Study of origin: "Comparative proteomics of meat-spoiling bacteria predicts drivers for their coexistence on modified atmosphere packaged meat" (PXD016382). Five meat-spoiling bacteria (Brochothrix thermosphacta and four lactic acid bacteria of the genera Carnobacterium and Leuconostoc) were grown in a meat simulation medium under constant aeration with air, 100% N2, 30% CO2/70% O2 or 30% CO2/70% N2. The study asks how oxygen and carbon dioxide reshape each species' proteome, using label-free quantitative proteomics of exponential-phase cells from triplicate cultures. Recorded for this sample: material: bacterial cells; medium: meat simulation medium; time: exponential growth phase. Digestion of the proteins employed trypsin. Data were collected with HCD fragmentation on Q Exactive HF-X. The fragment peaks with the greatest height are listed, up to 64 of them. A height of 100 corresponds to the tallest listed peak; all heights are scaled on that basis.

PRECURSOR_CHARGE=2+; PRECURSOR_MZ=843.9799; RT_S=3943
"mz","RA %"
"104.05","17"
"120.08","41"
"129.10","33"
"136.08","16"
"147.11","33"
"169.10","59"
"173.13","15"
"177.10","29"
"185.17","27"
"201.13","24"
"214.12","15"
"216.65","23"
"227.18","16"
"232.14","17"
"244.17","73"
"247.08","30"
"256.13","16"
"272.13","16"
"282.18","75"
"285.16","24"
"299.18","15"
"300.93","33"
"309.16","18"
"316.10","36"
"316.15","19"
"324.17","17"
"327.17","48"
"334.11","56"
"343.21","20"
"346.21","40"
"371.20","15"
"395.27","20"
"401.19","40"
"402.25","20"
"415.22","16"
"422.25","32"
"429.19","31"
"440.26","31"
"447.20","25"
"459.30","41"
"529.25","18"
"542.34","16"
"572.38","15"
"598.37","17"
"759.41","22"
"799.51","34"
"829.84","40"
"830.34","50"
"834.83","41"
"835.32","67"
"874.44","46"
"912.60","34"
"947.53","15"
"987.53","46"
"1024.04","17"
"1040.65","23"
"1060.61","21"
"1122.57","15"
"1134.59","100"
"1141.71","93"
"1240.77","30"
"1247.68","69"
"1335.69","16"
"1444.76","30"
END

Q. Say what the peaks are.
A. 147.11 -> y1, 346.21 -> y3, 459.30 -> y4, 572.38 -> y5, 799.51 -> y7, 912.60 -> y8, 1040.65 -> y9, 1141.71 -> y10, 1240.77 -> y11, 247.08 -> b2, 334.11 -> b3, 447.20 -> b4, 129.10 -> y1-H2O, 316.10 -> b3-H2O, 429.19 -> b4-H2O, 316.15 -> internal DSL, 415.22 -> internal DSLV, 104.05 -> immonium M

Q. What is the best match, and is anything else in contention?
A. MDSLVTQINLLLAQK (0.90)
Another precursor seems to contribute: SAPAIIFIDEIDAVGR, charge 2, m/z 843.97; its peaks: 232.14 -> y2, 256.13 -> b3, 327.17 -> b4, 402.25 -> y4, 440.26 -> b5, 759.41 -> y7, 874.44 -> y8, 987.53 -> y9, 1134.59 -> y10, 1247.68 -> y11